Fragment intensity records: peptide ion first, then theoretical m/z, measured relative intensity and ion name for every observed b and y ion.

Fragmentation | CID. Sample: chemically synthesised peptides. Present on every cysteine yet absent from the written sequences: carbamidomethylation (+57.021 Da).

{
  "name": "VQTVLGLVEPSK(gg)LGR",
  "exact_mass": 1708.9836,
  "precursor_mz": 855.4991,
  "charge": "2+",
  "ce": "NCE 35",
  "peaks": [[771.447, 100, "y6"], [900.490, 92, "y7"], [1169.664, 72, "y10"], [999.558, 71, "y8"], [1282.748, 32, "y11"], [1112.642, 20, "y9"], [810.508, 18, "b8"], [939.551, 16, "b9"], [711.440, 14, "b7"], [741.936, 12, "y13++"], [587.362, 6, "y4"], [345.224, 5, "y3"], [541.334, 5, "b5"], [329.182, 4, "b3"], [598.356, 4, "b6"], [674.394, 4, "y5"], [683.390, 4, "b12++"], [691.412, 4, "y12++"], [1381.816, 4, "y12"], [1478.858, 4, "b13"], [1482.864, 4, "y13"], [428.250, 3, "b4"], [641.878, 3, "y11++"], [805.965, 3, "y14++"], [1365.774, 3, "b12"], [585.336, 2, "y10++"], [556.825, 1, "y9++"], [739.932, 1, "b13++"], [768.443, 1, "b14++"], [1123.636, 1, "b11"], [1535.879, 1, "b14"]]
}

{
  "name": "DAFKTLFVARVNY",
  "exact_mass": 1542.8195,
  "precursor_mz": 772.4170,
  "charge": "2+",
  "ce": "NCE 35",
  "peaks": [[1082.599, 100, "y9"], [868.468, 88, "y7"], [981.552, 62, "y8"], [622.331, 45, "y5"], [721.399, 43, "y6"], [681.880, 32, "b12++"], [714.904, 30, "y12++"], [605.851, 26, "y10++"], [551.294, 25, "y4"], [679.385, 20, "y11++"], [575.324, 18, "b10++"], [624.859, 18, "b11++"], [563.282, 16, "b5"], [676.366, 15, "b6"], [922.503, 14, "b8"], [1149.641, 12, "b10"], [1248.710, 12, "b11"], [993.540, 11, "b9"], [823.435, 10, "b7"], [1210.694, 9, "y10"], [334.140, 8, "b3"], [462.235, 7, "b4"], [296.124, 3, "y2"], [338.687, 2, "b6++"], [395.193, 2, "y3"], [491.279, 2, "y8++"], [541.803, 2, "y9++"]]
}

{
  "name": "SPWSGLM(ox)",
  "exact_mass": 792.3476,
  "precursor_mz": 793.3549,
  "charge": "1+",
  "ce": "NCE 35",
  "peaks": [[628.309, 100, "b6"], [609.270, 54, "y5"], [423.191, 40, "y4"], [458.203, 23, "b4"], [371.171, 18, "b3"], [515.225, 18, "b5"], [336.159, 14, "y3"], [706.323, 8, "y6"], [279.137, 2, "y2"]]
}

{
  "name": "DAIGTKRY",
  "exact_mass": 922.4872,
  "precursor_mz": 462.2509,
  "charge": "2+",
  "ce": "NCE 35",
  "peaks": [[624.346, 100, "y5"], [369.219, 78, "y6++"], [404.737, 58, "y7++"], [371.714, 15, "b7++"], [187.071, 12, "b2"], [312.677, 12, "y5++"], [567.325, 12, "y4"], [737.430, 10, "y6"], [300.155, 6, "b3"], [338.182, 6, "y2"], [357.177, 3, "b4"], [466.277, 3, "y3"], [182.081, 2, "y1"], [284.166, 2, "y4++"], [742.421, 2, "b7"]]
}

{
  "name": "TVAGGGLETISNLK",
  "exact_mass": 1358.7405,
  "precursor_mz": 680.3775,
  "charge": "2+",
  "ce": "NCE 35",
  "peaks": [[580.320, 100, "y12++"], [1159.632, 45, "y12"], [804.446, 33, "y7"], [461.272, 32, "y4"], [1088.595, 27, "y11"], [574.356, 13, "y5"], [974.552, 13, "y9"], [1031.573, 13, "y10"], [374.240, 10, "y3"], [917.530, 10, "y8"], [899.483, 7, "b10"], [556.309, 6, "b7"], [675.404, 5, "y6"], [786.399, 5, "b9"], [986.515, 5, "b11"], [1213.642, 5, "b13"], [201.123, 4, "b2"], [272.160, 4, "b3"], [260.197, 3, "y2"], [443.225, 3, "b6"], [544.801, 3, "y11++"], [629.854, 3, "y13++"], [1100.558, 3, "b12"], [329.182, 2, "b4"], [386.203, 2, "b5"], [459.269, 2, "y8++"], [516.290, 1, "y10++"]]
}

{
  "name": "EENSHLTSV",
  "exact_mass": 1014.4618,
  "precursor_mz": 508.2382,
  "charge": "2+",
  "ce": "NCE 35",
  "peaks": [[205.118, 100, "y2"], [811.358, 47, "b7"], [449.699, 34, "b8++"], [757.384, 19, "y7"], [306.166, 15, "y3"], [710.310, 13, "b6"], [379.196, 11, "y7++"], [419.250, 10, "y4"], [643.341, 10, "y6"], [898.390, 10, "b8"], [597.226, 6, "b5"], [259.092, 5, "b2"], [556.309, 5, "y5"], [460.167, 2, "b4"]]
}

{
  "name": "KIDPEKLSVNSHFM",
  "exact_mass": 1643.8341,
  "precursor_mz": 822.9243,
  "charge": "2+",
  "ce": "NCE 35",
  "peaks": [[748.399, 100, "b13++"], [1288.635, 75, "y11"], [674.865, 51, "b12++"], [357.213, 39, "b3"], [644.821, 27, "y11++"], [734.329, 26, "y6"], [702.335, 23, "y12++"], [758.877, 15, "y13++"], [635.261, 13, "y5"], [934.445, 13, "y8"], [711.404, 10, "b6"], [1010.588, 10, "b9"], [1124.631, 9, "b10"], [583.309, 8, "b5"], [1062.540, 7, "y9"], [434.186, 6, "y3"], [1211.663, 6, "b11"], [1403.662, 5, "y12"], [521.218, 4, "y4"], [911.520, 4, "b8"], [467.726, 3, "y8++"], [531.774, 3, "y9++"], [1348.722, 3, "b12"], [297.127, 2, "y2"], [606.335, 2, "b11++"], [1516.746, 2, "y13"], [596.295, 1, "y10++"]]
}

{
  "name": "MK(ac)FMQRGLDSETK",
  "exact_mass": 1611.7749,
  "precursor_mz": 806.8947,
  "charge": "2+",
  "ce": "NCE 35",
  "peaks": [[1149.554, 100, "b9"], [464.235, 46, "y4"], [1365.629, 39, "b11"], [1034.527, 17, "b8"], [579.262, 11, "y5"], [1311.636, 11, "y11"], [248.160, 9, "y2"], [1466.677, 9, "b12"], [449.222, 8, "b3"], [618.797, 8, "b10++"], [692.346, 8, "y6"], [302.153, 7, "b2"], [733.842, 7, "b12++"], [749.368, 7, "y7"], [864.422, 6, "b6"], [1236.586, 6, "b10"], [656.322, 5, "y11++"], [741.375, 5, "y12++"], [905.469, 5, "y8"], [1164.568, 5, "y10"], [1033.527, 4, "y9"], [575.281, 3, "b9++"], [683.318, 3, "b11++"], [377.203, 2, "y3"], [432.715, 2, "b6++"], [921.443, 2, "b7"], [580.262, 1, "b4"], [708.321, 1, "b5"]]
}

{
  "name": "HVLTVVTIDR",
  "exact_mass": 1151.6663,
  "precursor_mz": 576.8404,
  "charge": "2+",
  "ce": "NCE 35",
  "peaks": [[916.546, 100, "y8"], [237.135, 29, "b2"], [803.462, 22, "y7"], [603.346, 12, "y5"], [1015.615, 11, "y9"], [702.414, 9, "y6"], [504.278, 6, "y4"], [550.335, 6, "b5"], [350.219, 5, "b3"], [649.403, 4, "b6"], [978.562, 4, "b9"], [175.119, 2, "y1"], [451.266, 2, "b4"], [750.451, 2, "b7"], [863.535, 2, "b8"], [403.230, 1, "y3"]]
}

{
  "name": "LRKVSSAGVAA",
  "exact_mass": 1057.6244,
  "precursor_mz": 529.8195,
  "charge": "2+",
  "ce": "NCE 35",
  "peaks": [[485.296, 100, "b10++"], [449.777, 91, "b9++"], [473.277, 17, "y10++"], [742.457, 17, "b7"], [898.547, 17, "b9"], [398.287, 11, "b3"], [270.192, 9, "b2"], [371.732, 9, "b7++"], [400.243, 9, "b8++"], [584.388, 9, "b5"], [671.420, 9, "b6"], [789.446, 9, "y9"], [799.478, 9, "b8"], [475.251, 6, "y6"], [395.227, 3, "y9++"]]
}

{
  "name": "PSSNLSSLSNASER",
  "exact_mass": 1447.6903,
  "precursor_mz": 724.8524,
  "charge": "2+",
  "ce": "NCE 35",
  "peaks": [[950.454, 100, "y9"], [663.306, 56, "y6"], [863.422, 44, "y8"], [776.390, 22, "y7"], [499.251, 21, "b5"], [576.274, 17, "y5"], [1063.538, 14, "y10"], [1264.613, 12, "y12"], [391.194, 10, "y3"], [586.283, 10, "b6"], [386.167, 8, "b4"], [462.231, 8, "y4"], [1177.581, 8, "y11"], [632.810, 7, "y12++"], [786.399, 6, "b8"], [673.315, 5, "b7"], [589.294, 4, "y11++"], [1058.511, 4, "b11"], [1351.645, 4, "y13"], [304.162, 3, "y2"], [676.326, 3, "y13++"], [873.431, 3, "b9"], [987.474, 3, "b10"], [1274.586, 3, "b13"], [272.124, 2, "b3"], [388.698, 2, "y7++"], [532.273, 2, "y10++"], [1145.543, 2, "b12"]]
}